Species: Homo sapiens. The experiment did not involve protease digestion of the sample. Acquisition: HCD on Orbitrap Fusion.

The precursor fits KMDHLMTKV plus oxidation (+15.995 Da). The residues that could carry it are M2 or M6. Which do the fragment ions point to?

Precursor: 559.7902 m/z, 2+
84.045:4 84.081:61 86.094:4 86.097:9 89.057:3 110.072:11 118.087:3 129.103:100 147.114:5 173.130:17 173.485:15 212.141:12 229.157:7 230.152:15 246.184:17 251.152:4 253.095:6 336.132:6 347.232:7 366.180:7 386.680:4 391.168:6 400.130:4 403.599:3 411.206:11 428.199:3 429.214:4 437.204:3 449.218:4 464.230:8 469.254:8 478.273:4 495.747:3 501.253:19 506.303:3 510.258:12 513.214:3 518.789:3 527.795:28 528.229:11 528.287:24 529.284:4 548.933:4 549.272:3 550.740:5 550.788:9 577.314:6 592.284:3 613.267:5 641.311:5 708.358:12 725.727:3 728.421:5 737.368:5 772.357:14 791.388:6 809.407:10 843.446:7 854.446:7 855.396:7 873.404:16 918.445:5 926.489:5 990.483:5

The ions b3 at 391.168, b4 at 528.229 and y7 at 843.446 fit M2 and not M6. It sits on M2: KM[Oxidation]DHLMTKV.

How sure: 99%
Ions assigned:
84.081  imm. K-NH3
86.097  imm. L/I
110.072  imm. H
118.087  y1
212.141  b2-CH4SO
229.157  y2-NH3
246.184  y2
347.232  y3
366.180  DHL internal
386.680  b6(2+)
391.168  b3
400.130  M[Oxidation]DH internal
428.199  b7-H2O(2+)
437.204  b7(2+)
464.230  b4-CH4SO
478.273  y4
495.747  y8(2+)
501.253  b8(2+)
513.214  M[Oxidation]DHL internal
527.795  prec-CH4SO(2+)
528.229  b4
550.788  prec-H2O(2+)
577.314  b5-CH4SO
641.311  b5
708.358  b6-CH4SO
728.421  y6
772.357  b6
809.407  b7-CH4SO
843.446  y7
855.396  b7-H2O
873.404  b7
926.489  y8-CH4SO
990.483  y8